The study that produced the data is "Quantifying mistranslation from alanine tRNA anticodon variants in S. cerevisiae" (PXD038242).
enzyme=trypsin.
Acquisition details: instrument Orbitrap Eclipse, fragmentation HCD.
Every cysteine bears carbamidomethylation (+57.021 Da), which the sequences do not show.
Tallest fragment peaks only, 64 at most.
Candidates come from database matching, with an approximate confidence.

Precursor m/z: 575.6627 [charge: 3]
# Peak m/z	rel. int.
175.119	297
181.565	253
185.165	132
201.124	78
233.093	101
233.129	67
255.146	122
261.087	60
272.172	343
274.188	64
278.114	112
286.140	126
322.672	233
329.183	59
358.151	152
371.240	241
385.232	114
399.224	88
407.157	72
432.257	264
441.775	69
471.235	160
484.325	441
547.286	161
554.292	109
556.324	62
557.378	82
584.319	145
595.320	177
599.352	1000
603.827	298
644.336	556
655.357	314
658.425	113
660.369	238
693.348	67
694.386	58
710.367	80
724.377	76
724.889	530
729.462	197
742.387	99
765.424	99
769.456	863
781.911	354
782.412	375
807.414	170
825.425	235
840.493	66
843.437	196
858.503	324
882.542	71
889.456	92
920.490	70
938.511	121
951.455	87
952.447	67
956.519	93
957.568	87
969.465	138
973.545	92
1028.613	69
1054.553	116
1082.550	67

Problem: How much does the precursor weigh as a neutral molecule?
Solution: First m/z − 1.00728, then × 3: 1723.966 Da.

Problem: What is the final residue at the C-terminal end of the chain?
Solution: R = arginine.

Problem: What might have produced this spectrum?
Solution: {"YGHILASTIK(ac)DIVPR": "confident, 99%"}

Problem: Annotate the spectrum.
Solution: y1+ (175.119) | y2-NH3+ (255.146) | y2+ (272.172) | K(ac)D internal (286.140) | b3+ (358.151) | y3+ (371.240) | y6++ (385.232) | IK(ac)D internal (399.224) | y7++ (441.775) | b4+ (471.235) | y4+ (484.325) | a5+ (556.324) | b5+ (584.319) | y5+ (599.352) | b6+ (655.357) | b7-H2O+ (724.377) | b7+ (742.387) | y6+ (769.456) | b8-H2O+ (825.425) | b8+ (843.437) | y7+ (882.542) | b9-H2O+ (938.511) | b9+ (956.519)

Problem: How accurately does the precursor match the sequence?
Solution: Since the calculated m/z is 575.6613, the error works out to +2.4 ppm.

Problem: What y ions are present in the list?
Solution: y1, y2, y3, y4, y5, y6 and y7.

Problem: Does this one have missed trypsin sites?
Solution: Missed cleavages: none.

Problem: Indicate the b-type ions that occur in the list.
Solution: b3, b4, b5, b6, b7, b8 and b9.